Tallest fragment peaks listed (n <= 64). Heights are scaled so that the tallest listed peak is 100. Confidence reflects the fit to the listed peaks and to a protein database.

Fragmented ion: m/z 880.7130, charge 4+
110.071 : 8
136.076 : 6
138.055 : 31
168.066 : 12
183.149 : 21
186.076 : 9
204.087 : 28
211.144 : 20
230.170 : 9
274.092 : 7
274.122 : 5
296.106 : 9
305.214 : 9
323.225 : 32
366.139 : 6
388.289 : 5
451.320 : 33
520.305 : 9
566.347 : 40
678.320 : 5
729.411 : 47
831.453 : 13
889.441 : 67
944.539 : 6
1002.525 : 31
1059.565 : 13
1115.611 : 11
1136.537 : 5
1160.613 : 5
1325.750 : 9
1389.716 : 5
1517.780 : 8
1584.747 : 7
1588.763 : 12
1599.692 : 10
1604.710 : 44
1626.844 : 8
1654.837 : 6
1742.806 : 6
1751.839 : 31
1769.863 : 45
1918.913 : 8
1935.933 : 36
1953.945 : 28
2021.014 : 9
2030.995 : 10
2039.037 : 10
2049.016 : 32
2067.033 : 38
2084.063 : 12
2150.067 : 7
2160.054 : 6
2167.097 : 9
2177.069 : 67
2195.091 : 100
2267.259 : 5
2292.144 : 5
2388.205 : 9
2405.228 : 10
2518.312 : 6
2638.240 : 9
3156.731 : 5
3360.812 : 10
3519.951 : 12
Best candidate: (tmtpro)-QSPVDIDTGTAQHDPSLQPLLIC(cam)YDK(tmtpro) (0.99)
Error: +0.5 ppm; Backbone bonds with an ion: 19 of 25; Species: Rattus norvegicus
Matched peaks:
110.07	imm H
136.08	imm Y
183.15	int(PL-CO)
211.14	int(PL)
274.12	int(IC(cam))
305.21	cleaved tag
451.32	y1
520.31	b2
566.35	y2
729.41	y3
831.45	b5
889.44	y4
944.54	b6
1002.53	y5
1059.57	b7
1115.61	y6
1160.61	b8
1325.75	y8
1389.72	b11
1517.78	b12
1626.84	a13
1654.84	b13
1751.84	b14-H2O
1769.86	b14
1935.93	b16-H2O
1953.95	b16
2039.04	a17
2049.02	b17-H2O
2067.03	b17
2167.10	a18
2177.07	b18-H2O
2195.09	b18
2292.14	b19
2388.21	b20-NH3
2405.23	b20
2518.31	b21

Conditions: The biological material was derived from Rattus norvegicus. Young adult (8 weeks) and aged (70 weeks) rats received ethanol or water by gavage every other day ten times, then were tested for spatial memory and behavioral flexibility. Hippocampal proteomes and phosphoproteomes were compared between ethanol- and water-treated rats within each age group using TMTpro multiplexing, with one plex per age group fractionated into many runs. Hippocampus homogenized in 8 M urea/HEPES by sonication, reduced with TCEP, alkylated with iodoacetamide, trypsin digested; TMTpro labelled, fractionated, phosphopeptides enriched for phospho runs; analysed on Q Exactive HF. Experimental condition: material: hippocampus; time: young adult (8 weeks old at start); tmt mix: ethanol gavage and water gavage rats; fraction: 22. The digest was prepared with trypsin. Instrument of acquisition: Q Exactive HF.